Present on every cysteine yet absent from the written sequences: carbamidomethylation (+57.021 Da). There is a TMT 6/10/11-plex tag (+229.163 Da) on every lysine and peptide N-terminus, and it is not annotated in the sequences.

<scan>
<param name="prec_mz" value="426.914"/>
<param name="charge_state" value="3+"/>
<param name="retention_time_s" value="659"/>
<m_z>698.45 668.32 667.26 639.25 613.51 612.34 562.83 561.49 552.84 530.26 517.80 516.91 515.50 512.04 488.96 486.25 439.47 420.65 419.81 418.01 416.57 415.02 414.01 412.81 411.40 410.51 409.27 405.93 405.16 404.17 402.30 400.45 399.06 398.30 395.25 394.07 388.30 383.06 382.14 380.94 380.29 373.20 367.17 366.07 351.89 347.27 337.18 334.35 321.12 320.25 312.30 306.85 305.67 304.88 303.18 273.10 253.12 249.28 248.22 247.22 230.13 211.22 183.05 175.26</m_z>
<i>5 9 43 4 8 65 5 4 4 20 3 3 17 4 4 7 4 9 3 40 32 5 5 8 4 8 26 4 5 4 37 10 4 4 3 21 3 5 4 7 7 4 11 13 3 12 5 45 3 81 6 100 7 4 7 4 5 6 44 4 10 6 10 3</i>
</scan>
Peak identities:
y2	303.18
y3	402.30
y5	612.34
y5^2	306.85
b2	530.26
b3	667.26
b3^2	334.35
y5 M+1	613.51
b3 M+1	668.32
Best hit: HYHPIVQR, probability 98%
Modified residues: only the fixed ones
Calculated mass: 1277.7196 Da
Share of listed intensity explained: 39%
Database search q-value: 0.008
Species: Homo sapiens

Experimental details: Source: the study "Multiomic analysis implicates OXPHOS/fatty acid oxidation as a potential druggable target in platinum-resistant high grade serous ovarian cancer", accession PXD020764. Sample source (organism): Homo sapiens. Paired high grade serous ovarian cancer cell lines taken from three patients before and after acquiring platinum resistance were treated with carboplatin (8 and 24 hours) or vehicle, in biological triplicate, and profiled by multiomics to find pathways linked to resistance. These runs are the acetylome of the cell lines, multiplexed as six TMT-10plex groups, each with a pooled bridge channel. Sample conditions: material: cells; health: high grade serous ovarian cancer; extract: acetyl-lysine peptide enrichment (acetylome); multiplexed conditions: cell line pairs (platinum-sensitive and resistant), carboplatin 8 h, 24 h or vehicle, plus bridge channel. The proteins had been digested by trypsin. MS2 spectra: CID, acquired on Orbitrap Fusion. Fragment masses are of low resolution, good to about 0.5 m/z.